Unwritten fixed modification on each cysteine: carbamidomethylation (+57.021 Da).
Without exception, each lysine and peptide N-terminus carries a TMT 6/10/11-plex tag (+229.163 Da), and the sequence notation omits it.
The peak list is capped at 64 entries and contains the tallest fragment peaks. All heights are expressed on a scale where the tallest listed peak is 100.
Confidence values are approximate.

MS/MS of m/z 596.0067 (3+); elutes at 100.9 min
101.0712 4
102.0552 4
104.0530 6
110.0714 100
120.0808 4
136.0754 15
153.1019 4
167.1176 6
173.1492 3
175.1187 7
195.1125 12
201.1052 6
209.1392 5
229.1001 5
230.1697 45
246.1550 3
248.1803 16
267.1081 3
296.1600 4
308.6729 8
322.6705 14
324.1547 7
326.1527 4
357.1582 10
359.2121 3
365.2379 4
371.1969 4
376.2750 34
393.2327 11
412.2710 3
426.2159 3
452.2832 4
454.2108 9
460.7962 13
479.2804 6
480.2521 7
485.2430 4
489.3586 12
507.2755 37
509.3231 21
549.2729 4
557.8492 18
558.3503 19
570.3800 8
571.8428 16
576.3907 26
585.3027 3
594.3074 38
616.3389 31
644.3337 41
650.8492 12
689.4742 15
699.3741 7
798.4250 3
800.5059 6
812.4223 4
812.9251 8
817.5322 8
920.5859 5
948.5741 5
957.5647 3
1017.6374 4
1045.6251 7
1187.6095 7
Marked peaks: y1 +K 376.2750 | y2 +L 489.3586 | y3 +S 576.3907 | y4 +L 689.4742 | y5 +Q 817.5322 | y6 +M 948.5741 | y7 +P 1045.6251 | y8^2 +P 571.8428 | b1 +Y 393.2327 | b2 +N 507.2755 | b3 +H 644.3337 | b3^2 322.6705 | b4^2 +P 371.1969 | b6^2 +PM 485.2430 | b7^2 +Q 549.2729 | y5-17 800.5059 | a1 365.2379 | a2 479.2804 | a3 616.3389 | internal PP-28 167.1176 | internal PP 195.1125 | internal PM-28 201.1052 | internal PM 229.1001 | internal PPM 326.1527 | internal PMQ 357.1582 | internal PPMQ 454.2108 | Q immonium 101.0712 | M immonium 104.0530 | H immonium 110.0714 | Y immonium 136.0754 | whole tag 230.1697
Possible peptides:
  YNHPPMQLSLK [almost certain]
Modified residues: only the fixed ones
Molecular formula: C76[13C]8H134N18[15N]2O20S
Theoretical neutral mass: 1785.0013 Da
Explained intensity: 66%
Cleavages seen: 10 of 10
From protein: DENN domain-containing protein 2B (Dennd2b, Q924W7)
Protein positions: 534-544
Organism: Mus musculus
Order taken from the database: none

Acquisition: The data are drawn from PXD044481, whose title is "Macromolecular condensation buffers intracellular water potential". Organism(s): Mus musculus. Experimental condition: material: primary lung fibroblasts; tmt channels: control, hypoosmotic, hyperosmotic, low temperature, high temperature (duplicates) mixed in one run. Enzymatic digestion was performed using trypsin. Instrument: Q Exactive, HCD.